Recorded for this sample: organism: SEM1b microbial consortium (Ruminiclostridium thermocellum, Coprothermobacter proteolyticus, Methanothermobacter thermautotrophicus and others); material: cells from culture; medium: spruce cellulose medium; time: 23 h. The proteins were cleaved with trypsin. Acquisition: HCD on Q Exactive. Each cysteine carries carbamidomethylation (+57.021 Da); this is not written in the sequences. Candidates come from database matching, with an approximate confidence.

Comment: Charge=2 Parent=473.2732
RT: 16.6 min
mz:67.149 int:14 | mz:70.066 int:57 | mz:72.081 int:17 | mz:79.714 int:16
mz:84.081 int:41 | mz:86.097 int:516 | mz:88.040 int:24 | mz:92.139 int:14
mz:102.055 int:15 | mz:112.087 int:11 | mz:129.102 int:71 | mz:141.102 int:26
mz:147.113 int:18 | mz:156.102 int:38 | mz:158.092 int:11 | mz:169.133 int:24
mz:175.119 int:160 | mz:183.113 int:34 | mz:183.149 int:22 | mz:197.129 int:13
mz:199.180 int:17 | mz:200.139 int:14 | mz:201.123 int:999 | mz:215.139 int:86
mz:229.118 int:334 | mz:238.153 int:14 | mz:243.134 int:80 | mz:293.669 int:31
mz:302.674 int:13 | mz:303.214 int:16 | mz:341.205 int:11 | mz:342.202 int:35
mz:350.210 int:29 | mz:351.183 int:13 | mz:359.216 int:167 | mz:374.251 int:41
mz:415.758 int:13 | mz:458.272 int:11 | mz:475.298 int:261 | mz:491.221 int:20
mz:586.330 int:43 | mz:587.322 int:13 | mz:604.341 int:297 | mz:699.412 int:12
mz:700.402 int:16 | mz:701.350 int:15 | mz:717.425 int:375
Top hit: EVIETARK
Reliability: secure, 99%
Modified residues: none
Error: +2.9 ppm
Source protein: UDP-glucose 4-epimerase (galE, L7VM12)
Position in protein: 260-267
Order taken from the database: E1-V2
Labelled peaks: 201.12 (a2), 86.10 (immonium L/I), 717.43 (y6), 229.12 (b2), 604.34 (y5), 475.30 (y4), 359.22 (y6++), 215.14 (IE-CO internal), 243.13 (IE internal), 129.10 (y1-H2O), 586.33 (y5-H2O), 84.08 (immonium K-NH3), 374.25 (y3), 342.20 (b3), 293.67 (y5-H2O++), 350.21 (y6-H2O++), 147.11 (y1), 72.08 (immonium V), 700.40 (y6-NH3), 303.21 (y2), 102.06 (a1), 238.15 (y4++), 302.67 (y5++), 699.41 (y6-H2O), 112.09 (immonium R-NH3), 458.27 (y4-NH3)